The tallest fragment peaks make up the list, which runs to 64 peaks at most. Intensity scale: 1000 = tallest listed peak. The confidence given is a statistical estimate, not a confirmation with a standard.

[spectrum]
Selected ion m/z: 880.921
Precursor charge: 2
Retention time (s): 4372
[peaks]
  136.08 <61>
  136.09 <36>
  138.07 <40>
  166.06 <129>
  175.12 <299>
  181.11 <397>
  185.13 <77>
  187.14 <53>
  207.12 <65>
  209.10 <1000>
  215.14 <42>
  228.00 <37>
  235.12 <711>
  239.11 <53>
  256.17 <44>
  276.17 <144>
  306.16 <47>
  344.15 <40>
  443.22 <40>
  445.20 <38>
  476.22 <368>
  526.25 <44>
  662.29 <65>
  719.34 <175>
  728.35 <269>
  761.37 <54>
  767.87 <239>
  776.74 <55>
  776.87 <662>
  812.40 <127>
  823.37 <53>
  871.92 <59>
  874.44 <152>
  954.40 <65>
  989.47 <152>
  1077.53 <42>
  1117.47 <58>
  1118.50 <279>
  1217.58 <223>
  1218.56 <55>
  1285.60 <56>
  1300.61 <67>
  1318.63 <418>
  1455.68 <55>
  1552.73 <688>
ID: HAPHTVEDLVADWDR (confidence 99%)
Elemental formula: C77H113N23O25
Calculated monoisotopic mass: 1759.8278 Da
Explained intensity: 87%
Protein match: Glycine dehydrogenase (decarboxylating) (gcvP, A1B4J2)
Species: Paracoccus denitrificans
Fragment annotation:
175.12,y1
476.22,y3
662.29,y5
761.37,y6
874.44,y7
989.47,y8
1118.50,y9
1217.58,y10
1318.63,y11
1455.68,y12
728.35,y12(2+)
1552.73,y13
776.87,y13(2+)
812.40,y14(2+)
209.10,b2
306.16,b3
443.22,b4
1285.60,b12
1300.61,y11-H2O
719.34,y12-H2O(2+)
767.87,y13-H2O(2+)
526.25,b5-H2O
181.11,a2
871.92,precursor-H2O(2+)
207.12,internal PH-CO
235.12,internal PH
239.11,internal HT
445.20,internal TVED

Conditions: In terms of species, the sample is from Paracoccus denitrificans PD1222. Sample conditions: strain: PD1222; material: cells; time: mid-exponential phase; extract: SDS lysate, tryptic peptides (SP3). Enzyme: trypsin. Acquisition instrument: Q Exactive.